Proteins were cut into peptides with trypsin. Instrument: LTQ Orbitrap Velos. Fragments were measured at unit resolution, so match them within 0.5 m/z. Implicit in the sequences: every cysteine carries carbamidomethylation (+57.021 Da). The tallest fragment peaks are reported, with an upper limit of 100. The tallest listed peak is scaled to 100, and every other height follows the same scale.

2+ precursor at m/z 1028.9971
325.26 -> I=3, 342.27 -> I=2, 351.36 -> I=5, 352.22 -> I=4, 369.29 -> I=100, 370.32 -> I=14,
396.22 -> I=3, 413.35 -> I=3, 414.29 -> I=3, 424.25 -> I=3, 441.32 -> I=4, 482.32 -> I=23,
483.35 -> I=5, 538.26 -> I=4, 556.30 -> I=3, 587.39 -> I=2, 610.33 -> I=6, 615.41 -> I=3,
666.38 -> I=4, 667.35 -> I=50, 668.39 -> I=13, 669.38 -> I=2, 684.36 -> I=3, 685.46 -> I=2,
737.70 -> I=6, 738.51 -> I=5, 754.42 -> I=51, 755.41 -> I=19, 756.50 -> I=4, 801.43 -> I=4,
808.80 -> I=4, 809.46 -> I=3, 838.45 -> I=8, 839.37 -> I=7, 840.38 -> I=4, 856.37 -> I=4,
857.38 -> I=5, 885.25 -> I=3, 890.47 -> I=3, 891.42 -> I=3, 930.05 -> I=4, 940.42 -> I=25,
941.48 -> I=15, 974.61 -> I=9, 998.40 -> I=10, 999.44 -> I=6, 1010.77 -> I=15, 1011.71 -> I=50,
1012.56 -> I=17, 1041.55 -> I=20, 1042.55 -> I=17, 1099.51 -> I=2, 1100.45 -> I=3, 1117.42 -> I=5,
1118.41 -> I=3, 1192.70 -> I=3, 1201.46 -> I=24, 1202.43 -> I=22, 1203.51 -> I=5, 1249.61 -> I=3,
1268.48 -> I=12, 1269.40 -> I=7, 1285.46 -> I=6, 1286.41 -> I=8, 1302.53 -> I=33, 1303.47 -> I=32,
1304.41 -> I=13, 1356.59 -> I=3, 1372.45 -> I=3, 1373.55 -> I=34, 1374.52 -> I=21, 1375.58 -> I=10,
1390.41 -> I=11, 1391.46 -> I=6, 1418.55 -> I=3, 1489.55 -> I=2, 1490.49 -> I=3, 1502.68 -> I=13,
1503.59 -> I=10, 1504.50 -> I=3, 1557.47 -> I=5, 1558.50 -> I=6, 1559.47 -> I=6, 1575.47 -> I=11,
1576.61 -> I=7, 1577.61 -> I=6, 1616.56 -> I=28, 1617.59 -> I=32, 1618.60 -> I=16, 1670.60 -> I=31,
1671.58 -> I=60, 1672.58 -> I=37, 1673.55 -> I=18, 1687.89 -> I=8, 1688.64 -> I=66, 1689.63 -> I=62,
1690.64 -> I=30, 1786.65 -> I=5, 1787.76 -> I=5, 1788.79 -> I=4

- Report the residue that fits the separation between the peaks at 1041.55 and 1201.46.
  The difference is 159.91, which corresponds to cysteine (C) with carbamidomethylation, residue mass 160.03.

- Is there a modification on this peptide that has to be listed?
  No reportable modification.

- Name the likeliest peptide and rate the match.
  1. QAAAVNEATCTWSGQLPPR	almost certain

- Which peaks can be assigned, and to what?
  [(369.29, "y3+"), (482.32, "y4+"), (610.33, "y5+"), (667.35, "y6+"), (754.42, "y7+"), (940.42, "y8+"), (1041.55, "y9+"), (1201.46, "y10+"), (1302.53, "y11+"), (1373.55, "y12+"), (1502.68, "y13+"), (1616.56, "y14+"), (808.80, "y14++"), (1786.65, "y16+"), (342.27, "b4+"), (441.32, "b5+"), (684.36, "b7+"), (856.37, "b9+"), (1117.42, "b11+"), (1390.41, "b13+"), (1575.47, "b15+"), (1688.64, "b16+"), (1356.59, "y12-NH3+"), (424.25, "b5-NH3+"), (538.26, "b6-NH3+"), (666.38, "b7-H2O+"), (838.45, "b9-H2O+"), (998.40, "b10-H2O+"), (1099.51, "b11-H2O+"), (1100.45, "b11-NH3+"), (1286.41, "b12-NH3+"), (1372.45, "b13-H2O+"), (1557.47, "b15-H2O+"), (1558.50, "b15-NH3+"), (1670.60, "b16-H2O+"), (1671.58, "b16-NH3+"), (370.32, "y3+ M+1"), (483.35, "y4+ M+1"), (668.39, "y6+ M+1"), (941.48, "y8+ M+1"), (1118.41, "b11+ M+1"), (1202.43, "y10+ M+1"), (1374.52, "y12+ M+1"), (1391.46, "b13+ M+1"), (1503.59, "y13+ M+1"), (1559.47, "b15-NH3+ M+1"), (1576.61, "b15+ M+1"), (1617.59, "y14+ M+1"), (1672.58, "b16-NH3+ M+1"), (1689.63, "b16+ M+1"), (1787.76, "y16+ M+1")]

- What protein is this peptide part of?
  Cytoplasmic polyadenylation element-binding protein 1-A (cpeb1-a, Q91572), residues 286 to 304; number of other genes with the same peptide: 3.

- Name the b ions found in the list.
  b4, b5, b7, b9, b11, b13, b15 and b16.